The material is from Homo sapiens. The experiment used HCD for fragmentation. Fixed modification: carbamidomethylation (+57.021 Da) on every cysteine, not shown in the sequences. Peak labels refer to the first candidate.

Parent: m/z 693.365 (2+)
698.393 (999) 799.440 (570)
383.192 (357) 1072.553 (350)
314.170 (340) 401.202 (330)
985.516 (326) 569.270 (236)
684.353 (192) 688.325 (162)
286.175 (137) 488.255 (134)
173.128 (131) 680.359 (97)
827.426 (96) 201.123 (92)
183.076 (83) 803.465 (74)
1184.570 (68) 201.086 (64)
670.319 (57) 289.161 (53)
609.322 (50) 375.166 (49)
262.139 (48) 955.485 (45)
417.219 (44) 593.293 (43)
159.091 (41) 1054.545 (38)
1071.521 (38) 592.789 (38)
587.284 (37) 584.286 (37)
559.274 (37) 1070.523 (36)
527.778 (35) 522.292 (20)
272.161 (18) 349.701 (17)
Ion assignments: 289.16 [y2 +NR], 417.22 [y3 +Q], 488.26 [y4 +A], 698.39 [y6 +PI], 349.70 [y6++], 799.44 [y7 +T], 985.52 [y8 +W], 1072.55 [y9 +S], 201.09 [b2 +(ac)-SA], 314.17 [b3 +L], 401.20 [b4 +S], 587.28 [b5 +W], 688.33 [b6 +T], 1054.55 [y9-H2O], 527.78 [y9-H2O++], 183.08 [b2-H2O], 383.19 [b4-H2O], 569.27 [b5-H2O], 670.32 [b6-H2O], 286.18 [a3], 684.35 [precursor-H2O++], 173.13 [LS-CO internal], 201.12 [LS internal], 272.16 [ALS internal], 375.17 [SWT internal], 159.09 [immonium W]
Peptide matches:
1) (ac)-SALSWTPIAQNR (90%)
Elemental formula: C61H96N18O19
Calculated monoisotopic mass: 1384.7099 Da
Intensity explained: 87%
Source protein: Proto-oncogene vav (VAV1, P15498)
Location: 113-124
Species: Homo sapiens
Precursor neutral mass: 1384.715 Da